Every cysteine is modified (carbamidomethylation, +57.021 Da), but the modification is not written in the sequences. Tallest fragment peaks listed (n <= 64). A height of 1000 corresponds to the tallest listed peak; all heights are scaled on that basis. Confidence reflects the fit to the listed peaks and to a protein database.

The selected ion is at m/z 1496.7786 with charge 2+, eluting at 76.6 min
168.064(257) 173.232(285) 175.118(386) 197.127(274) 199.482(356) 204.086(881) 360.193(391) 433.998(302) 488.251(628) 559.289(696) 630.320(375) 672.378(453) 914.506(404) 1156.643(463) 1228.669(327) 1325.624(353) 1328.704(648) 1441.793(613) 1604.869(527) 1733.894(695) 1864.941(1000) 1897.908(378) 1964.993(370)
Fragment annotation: 175.12 [y1]; 488.25 [y5]; 559.29 [y6]; 672.38 [y7]; 914.51 [y9]; 1156.64 [y11]; 1328.70 [y13]; 1441.79 [y14]; 1604.87 [y15]; 1733.89 [y16]; 1864.94 [y17]; 197.13 [internal-PV]; 360.19 [internal-PVY]; 630.32 [internal-PVYQAA]
ID: IASGAPVYQAAVMEYLTAEILELAGNAAR [0.90]
Elemental formula: C133H214N34O42S
Error: +1.7 ppm
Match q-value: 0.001
Order taken from the database: I1-V12, T17-A18, E19-I20, L21-E22, G25-A28

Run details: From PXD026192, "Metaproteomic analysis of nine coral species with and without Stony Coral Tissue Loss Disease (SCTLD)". Experimental condition: organism: Dichocoenia stokesii; material: coral nubbin (tissue with skeleton). Proteins were digested with trypsin. The instrument in this experiment was Orbitrap Fusion Lumos.